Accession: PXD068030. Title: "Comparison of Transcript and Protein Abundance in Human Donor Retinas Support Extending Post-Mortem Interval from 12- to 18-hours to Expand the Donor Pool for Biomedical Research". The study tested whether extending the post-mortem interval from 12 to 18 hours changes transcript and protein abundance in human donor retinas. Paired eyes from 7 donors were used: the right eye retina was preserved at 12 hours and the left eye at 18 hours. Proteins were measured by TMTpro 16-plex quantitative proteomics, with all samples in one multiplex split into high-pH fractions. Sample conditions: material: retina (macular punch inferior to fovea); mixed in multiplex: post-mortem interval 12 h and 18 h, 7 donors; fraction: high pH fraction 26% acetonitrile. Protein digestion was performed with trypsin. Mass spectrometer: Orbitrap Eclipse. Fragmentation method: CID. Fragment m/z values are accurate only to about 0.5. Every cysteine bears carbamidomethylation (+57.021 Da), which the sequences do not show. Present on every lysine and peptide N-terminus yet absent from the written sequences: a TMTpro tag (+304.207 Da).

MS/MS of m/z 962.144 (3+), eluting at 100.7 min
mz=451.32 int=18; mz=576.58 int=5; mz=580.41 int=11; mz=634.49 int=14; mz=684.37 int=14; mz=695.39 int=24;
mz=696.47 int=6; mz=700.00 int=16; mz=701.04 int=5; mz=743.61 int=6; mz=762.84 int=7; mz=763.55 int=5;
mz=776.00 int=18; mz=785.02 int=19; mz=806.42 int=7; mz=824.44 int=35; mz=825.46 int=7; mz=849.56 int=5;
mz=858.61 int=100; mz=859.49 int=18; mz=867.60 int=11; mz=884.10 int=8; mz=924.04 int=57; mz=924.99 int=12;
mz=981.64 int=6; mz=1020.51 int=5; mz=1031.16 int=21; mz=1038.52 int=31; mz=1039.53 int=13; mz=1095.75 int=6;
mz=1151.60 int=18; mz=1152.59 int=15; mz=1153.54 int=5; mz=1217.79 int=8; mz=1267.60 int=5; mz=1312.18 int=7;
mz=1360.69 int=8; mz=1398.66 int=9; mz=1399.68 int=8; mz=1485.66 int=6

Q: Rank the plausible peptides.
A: MTFPEELDMSTFIDVEDEK (prob. 99%)

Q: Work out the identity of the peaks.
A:
* 451.32 = y1
* 580.41 = y2
* 634.49 = b8(2+)
* 684.37 = b3
* 695.39 = y3
* 696.47 = y3 M+1
* 700.00 = b9(2+)
* 763.55 = b4-H2O
* 785.02 = b11-H2O(2+)
* 806.42 = y4-H2O
* 824.44 = y4
* 825.46 = y4 M+1
* 858.61 = b12-H2O(2+)
* 867.60 = b12(2+)
* 981.64 = b14(2+)
* 1020.51 = y6-H2O
* 1031.16 = b15(2+)
* 1038.52 = y6
* 1095.75 = b16(2+)
* 1151.60 = y7
* 1217.79 = b18(2+)
* 1267.60 = b8
* 1398.66 = b9
* 1485.66 = b10

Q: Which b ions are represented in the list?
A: b3, b8, b9, b10, b12, b14, b15, b16 and b18.

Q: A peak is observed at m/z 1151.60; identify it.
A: m/z 1151.60, ion y7, the last 7 residues (IDVEDEK), charge 1+.

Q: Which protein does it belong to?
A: Ubiquitin carboxyl-terminal hydrolase 47 (USP47, Q96K76), residues 409 to 427.

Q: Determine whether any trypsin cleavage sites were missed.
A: It has none.